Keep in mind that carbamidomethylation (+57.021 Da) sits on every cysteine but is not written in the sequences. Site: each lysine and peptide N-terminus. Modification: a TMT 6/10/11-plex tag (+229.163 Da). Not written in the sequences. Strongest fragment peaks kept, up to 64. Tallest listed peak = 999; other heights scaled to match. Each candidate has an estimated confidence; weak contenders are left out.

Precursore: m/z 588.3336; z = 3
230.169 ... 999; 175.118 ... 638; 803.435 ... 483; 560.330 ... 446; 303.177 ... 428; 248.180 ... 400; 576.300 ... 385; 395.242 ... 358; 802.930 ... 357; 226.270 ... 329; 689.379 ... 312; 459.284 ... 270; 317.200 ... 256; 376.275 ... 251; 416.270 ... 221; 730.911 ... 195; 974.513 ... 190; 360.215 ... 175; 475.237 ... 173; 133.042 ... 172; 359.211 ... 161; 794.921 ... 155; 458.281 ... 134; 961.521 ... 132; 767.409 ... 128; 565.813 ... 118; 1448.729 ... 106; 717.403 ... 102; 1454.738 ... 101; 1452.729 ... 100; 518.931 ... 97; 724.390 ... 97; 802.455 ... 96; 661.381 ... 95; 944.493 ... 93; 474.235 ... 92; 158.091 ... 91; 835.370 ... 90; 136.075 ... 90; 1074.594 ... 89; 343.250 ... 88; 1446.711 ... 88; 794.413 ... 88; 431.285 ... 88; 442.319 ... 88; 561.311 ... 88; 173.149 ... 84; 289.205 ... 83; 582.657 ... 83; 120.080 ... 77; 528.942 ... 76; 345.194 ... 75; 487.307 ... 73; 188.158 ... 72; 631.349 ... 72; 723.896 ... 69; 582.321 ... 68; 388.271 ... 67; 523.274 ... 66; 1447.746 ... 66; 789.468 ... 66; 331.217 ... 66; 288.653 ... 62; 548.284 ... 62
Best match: SVCLIGDKEQR [0.99]
PTMs: only the fixed ones
Chemical formula: C69[13C]8H133N19[15N]2O23S
Calculated mass: 1761.9813 Da
Backbone bonds with an ion: 8 of 10
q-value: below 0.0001
Residues the ladder does not order: G6-D7, K8-E9
Ion assignments: immonium C(cam) 133.042; y1-NH3 158.091; y1 175.118; whole tag 230.169; a1 289.205; y2 303.177; b1 317.200; a2 388.271; y4 2+ 395.242; b2 416.270; b3 576.300; precursor-H2O 3+ 582.321; precursor-NH3 3+ 582.657; b4 689.379; y10 2+ 723.896; b9 2+ 730.911; y4 789.468; b5 802.455; y6-NH3 944.493; y6 961.521; b7 974.513; y7 1074.594

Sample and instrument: Sample origin: Homo sapiens. Experimental condition: strain: SaOS-2; material: osteosarcoma cells; tmt mix: MST4 overexpression and empty vector control, three replicates each. Digestion protease: trypsin. Instrument: Orbitrap Fusion; fragmentation: HCD.